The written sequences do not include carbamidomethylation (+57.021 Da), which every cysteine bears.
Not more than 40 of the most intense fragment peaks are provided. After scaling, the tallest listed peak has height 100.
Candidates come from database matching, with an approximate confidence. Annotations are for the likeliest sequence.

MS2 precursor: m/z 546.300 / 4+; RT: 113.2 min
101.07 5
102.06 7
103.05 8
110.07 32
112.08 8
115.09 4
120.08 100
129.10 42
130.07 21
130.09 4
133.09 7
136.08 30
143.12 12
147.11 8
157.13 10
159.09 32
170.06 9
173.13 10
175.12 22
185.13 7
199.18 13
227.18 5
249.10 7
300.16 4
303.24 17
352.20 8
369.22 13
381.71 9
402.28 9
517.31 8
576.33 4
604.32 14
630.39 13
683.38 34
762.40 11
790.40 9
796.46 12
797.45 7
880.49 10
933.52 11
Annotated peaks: 175.12 is y1 +R; 369.22 is y3 +PP; 683.38 is y6 +SLN; 796.46 is y7 +I; 933.52 is y8 +H; 604.32 is b5; 790.40 is b6 +W; 352.20 is y3-NH3; 576.33 is a5; 762.40 is a6; 157.13 is internal AI-CO; 185.13 is internal AI; 101.07 is immonium Q; 110.07 is immonium H; 120.08 is immonium F; 159.09 is immonium W
Candidates, best first:
1. FTRAQWFAIQHISLNPPR: 90%
Formula: C102H152N30O24
Protein's organism: Homo sapiens
Residues whose order the peaks leave open: F1-Q5, F7-Q10, S13-N15

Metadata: The analysed material came from Homo sapiens. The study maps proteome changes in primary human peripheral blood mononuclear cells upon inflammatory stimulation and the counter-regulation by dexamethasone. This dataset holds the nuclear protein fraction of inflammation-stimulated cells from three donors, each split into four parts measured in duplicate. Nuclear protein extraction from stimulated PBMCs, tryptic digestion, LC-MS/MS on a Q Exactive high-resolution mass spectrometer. Recorded for this sample: material: peripheral blood mononuclear cells; treatment: inflammatory stimulation; extract: nuclear proteins; method: Q Exactive LC-MS/MS. MS/MS fragmentation: HCD.